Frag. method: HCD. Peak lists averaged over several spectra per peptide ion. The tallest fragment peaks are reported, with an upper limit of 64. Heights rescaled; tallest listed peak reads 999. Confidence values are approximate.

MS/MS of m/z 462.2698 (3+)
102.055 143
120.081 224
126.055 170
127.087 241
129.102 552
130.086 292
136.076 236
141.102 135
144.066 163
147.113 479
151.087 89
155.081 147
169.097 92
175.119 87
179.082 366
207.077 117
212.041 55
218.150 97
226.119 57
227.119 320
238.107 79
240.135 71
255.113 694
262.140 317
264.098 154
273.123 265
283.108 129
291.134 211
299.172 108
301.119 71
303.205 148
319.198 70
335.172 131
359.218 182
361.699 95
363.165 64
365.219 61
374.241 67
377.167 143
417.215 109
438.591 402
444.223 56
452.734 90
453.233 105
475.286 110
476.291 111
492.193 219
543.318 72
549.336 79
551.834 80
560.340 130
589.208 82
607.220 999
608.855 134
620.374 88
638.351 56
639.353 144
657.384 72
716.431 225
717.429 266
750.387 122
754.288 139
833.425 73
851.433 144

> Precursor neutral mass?
1383.788 Da [(m/z − 1.00728) × 3].

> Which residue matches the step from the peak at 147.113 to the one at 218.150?
Here the gap is 71.037, a match for alanine (A) with its residue mass of 71.037.

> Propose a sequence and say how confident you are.
1. APNKEKPAALFAK [99%]

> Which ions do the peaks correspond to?
102.055 [E immonium], 120.081 [F immonium], 129.102 [y1-H2O], 130.086 [y1-NH3], 141.102 [a2], 147.113 [y1], 151.087 [b2-H2O], 169.097 [b2], 218.150 [y2], 240.135 [int PAA], 359.218 [y7++], 365.219 [y3], 438.591 [y12+++], 543.318 [y10-NH3++], 549.336 [y5], 551.834 [y10++], 608.855 [y11++], 620.374 [y6], 657.384 [y12++], 717.429 [y7]